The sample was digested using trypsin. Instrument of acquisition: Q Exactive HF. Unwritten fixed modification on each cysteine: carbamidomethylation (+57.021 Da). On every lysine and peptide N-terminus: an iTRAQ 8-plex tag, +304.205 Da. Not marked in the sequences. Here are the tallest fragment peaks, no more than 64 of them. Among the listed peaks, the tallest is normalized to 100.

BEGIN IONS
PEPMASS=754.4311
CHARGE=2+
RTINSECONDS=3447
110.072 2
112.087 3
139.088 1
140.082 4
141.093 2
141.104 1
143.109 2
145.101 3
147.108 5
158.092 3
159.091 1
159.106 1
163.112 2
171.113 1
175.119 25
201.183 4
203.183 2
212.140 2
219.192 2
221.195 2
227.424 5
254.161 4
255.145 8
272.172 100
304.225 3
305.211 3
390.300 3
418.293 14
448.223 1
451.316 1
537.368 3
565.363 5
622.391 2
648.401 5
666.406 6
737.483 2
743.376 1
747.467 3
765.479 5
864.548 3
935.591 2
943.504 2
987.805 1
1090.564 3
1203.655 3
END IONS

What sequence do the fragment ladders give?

Since the precursor at m/z 754.4311 has charge 2+, its neutral mass is 1506.848 Da.

The y ions, taken from the C-terminus, build up from water plus a proton (19.018):
y1 175.119: +156.101 = R
y2 272.172: +97.053 = P
y? 743.376: +471.204 = a gap, not read here
y? 943.504: +200.128 = maybe L/I + S, or T + V; order not shown
y? 1090.564: +147.060 = F
Subtracting the last y ion from MH+: 417.29 = L/I with the terminal +304.21

b-ion series, N-terminus onward, starting at 1.007 (a proton):
b1 418.293: +417.286 = L/I with the terminal +304.21
b2 565.363: +147.070 = F
b3 666.406: +101.043 = T
b4 765.479: +99.073 = V
b5 864.548: +99.069 = V
b6 935.591: +71.043 = A

Across the two ladders, b 935.591 to the complement of y 272.172: 301.10 = maybe D + W; order not shown

That gives LFTVVA(301.10 Da)PR; these steps do not settle the rest. Leu and Ile weigh the same, so both are written L.

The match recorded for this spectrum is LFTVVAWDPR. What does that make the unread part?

- WD: calculated 301.106, observed 301.10
Total: 1506.850 Da calculated, 1506.848 Da from the precursor.

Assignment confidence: almost certain, 99%
Peak assignments:
- y1 +R, 175.119
- y2 +P, 272.172
- y6, 743.376
- y8 +TV, 943.504
- y9 +F, 1090.564
- b1 +L, 418.293
- b2 +F, 565.363
- b3 +T, 666.406
- b4 +V, 765.479
- b5 +V, 864.548
- b6 +A, 935.591
- y1-NH3, 158.092
- y2-H2O, 254.161
- y2-NH3, 255.145
- b3-H2O, 648.401
- b4-H2O, 747.467
- a1, 390.300
- a2, 537.368
- a4, 737.483
- internal VA, 171.113
- imm(R-NH3), 112.087
- imm(W), 159.091
- tag ion, 305.211